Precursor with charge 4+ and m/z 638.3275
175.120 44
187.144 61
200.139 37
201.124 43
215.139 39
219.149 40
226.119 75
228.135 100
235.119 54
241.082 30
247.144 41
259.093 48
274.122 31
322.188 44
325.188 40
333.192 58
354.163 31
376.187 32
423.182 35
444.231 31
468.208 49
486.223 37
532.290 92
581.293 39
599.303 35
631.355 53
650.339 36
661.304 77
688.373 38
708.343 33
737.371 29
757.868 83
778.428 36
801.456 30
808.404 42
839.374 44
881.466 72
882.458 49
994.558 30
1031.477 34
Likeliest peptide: EEINLPQVIPHNMQEFVAQWK
Probability: 0.90
Precursor error: +2.8 ppm
Bond coverage: 8 of 20
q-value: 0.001
Neutral mass: 2549.281 Da
Peaks accounted for:
  333.19 y2
  532.29 y4
  631.36 y5
  778.43 y6
  757.87 y12 2+
  259.09 b2
  486.22 b4
  599.30 b5
  444.23 y3-NH3
  241.08 b2-H2O
  354.16 b3-H2O
  468.21 b4-H2O
  581.29 b5-H2O
  325.19 internal-NLP
  376.19 internal-EFV

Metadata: Digest: trypsin. These are HCD spectra.